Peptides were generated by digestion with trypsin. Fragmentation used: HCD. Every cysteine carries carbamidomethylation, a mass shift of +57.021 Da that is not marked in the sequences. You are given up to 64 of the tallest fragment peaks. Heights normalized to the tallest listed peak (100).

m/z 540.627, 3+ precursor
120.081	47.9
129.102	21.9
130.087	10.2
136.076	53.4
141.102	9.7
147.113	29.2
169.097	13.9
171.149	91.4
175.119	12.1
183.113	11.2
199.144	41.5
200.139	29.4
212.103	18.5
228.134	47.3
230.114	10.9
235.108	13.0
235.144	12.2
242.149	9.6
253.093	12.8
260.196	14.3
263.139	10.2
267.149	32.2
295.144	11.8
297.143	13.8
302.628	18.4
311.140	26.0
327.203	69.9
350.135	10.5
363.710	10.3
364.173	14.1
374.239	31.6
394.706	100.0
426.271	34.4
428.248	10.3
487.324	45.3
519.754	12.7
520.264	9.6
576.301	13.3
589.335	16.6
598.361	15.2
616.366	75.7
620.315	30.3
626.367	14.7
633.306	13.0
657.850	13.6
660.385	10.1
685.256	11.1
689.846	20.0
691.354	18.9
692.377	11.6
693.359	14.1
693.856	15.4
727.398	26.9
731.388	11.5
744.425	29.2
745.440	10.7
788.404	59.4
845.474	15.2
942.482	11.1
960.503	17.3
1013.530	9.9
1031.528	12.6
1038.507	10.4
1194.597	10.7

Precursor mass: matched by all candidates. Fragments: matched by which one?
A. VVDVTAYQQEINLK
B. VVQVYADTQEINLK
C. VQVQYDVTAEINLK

B fits best.

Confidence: near certain
Assigned peaks:
171.149  a2
616.366  y5
327.203  b3
136.076  Y immonium
228.134  VQ internal
487.324  y4
199.144  b2
426.271  b4
374.239  y3
200.139  VQ-CO internal
744.425  y6
147.113  y1
727.398  y6-NH3
129.102  y1-H2O
212.103  TQ-H2O internal
960.503  y8
589.335  b5
598.361  y5-H2O
845.474  y7
260.196  y2
235.108  YA internal
1031.528  y9
235.144  VY-CO internal
942.482  y8-H2O
230.114  TQ internal
1194.597  y10
350.135  YAD internal
363.710  y6-H2O 2+
263.139  VY internal
130.087  y1-NH3
1013.530  y9-H2O